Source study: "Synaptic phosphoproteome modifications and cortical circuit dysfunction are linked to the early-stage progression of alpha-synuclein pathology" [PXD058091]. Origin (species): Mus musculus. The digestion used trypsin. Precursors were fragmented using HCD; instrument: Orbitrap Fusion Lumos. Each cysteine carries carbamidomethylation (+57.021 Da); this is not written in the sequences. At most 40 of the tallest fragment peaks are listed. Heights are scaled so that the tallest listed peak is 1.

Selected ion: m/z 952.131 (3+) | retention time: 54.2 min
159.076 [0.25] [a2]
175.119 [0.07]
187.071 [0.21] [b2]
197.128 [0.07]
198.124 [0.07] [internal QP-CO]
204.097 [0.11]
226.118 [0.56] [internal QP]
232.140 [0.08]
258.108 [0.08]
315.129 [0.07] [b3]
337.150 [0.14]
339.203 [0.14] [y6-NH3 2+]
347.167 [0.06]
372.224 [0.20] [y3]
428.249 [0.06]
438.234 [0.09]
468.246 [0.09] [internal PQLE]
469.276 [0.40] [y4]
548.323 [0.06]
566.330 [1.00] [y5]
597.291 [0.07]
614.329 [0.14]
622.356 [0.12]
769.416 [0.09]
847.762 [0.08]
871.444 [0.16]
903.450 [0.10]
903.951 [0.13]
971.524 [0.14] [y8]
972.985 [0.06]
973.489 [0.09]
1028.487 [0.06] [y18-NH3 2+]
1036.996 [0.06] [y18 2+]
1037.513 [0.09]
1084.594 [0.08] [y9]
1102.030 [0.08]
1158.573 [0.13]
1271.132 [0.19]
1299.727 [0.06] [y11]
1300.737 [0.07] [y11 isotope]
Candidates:
#1 DAQPQLEEADDDLDSKLNYKPPPQK | 90%
Modifications: none | Molecular formula: C123H192N32O46 | Theoretical neutral mass: 2853.3668 Da | Matched intensity: 60% | Bond coverage: 9 of 24 | Protein match: Rho GDP-dissociation inhibitor 2 (Arhgdib, Q61599) | Location: 5-29 | Observed mass: 2853.371 Da